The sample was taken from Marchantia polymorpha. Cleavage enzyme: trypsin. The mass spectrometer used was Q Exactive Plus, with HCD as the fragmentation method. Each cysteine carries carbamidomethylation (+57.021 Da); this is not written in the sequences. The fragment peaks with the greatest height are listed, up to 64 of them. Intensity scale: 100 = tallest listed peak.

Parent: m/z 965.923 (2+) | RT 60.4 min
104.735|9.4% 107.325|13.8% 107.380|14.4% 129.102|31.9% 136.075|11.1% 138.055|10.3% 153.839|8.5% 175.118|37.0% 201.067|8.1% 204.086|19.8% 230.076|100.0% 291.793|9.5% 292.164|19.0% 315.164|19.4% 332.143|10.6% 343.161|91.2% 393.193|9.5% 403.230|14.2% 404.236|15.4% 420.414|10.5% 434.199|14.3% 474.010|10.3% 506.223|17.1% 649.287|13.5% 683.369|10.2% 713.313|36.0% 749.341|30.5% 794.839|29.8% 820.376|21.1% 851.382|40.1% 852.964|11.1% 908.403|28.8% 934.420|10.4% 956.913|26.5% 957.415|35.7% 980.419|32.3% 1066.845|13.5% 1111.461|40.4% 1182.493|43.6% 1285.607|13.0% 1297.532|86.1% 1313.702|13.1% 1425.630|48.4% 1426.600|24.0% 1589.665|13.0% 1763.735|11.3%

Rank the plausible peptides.
DNLYKDAMETTSQSGDR (confident)

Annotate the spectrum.
y1 = 175.118, y4 = 434.199, y6 = 649.287, y8 = 851.382, y9 = 980.419, y10 = 1111.461, y11 = 1182.493, y12 = 1297.532, y13 = 1425.630, y13(2+) = 713.313, y14(2+) = 794.839, y16(2+) = 908.403, b2 = 230.076, b3 = 343.161, b4 = 506.223, b6 = 749.341, b7 = 820.376, a3 = 315.164, precursor-18(2+) = 956.913, precursor-17(2+) = 957.415, int YK = 292.164, int ETT = 332.143, immonium Y = 136.075

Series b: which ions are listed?
b2, b3, b4, b6 and b7.

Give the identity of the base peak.
m/z 230.076 is assigned as b2, that is, the first 2 residues (DN), charge 1+.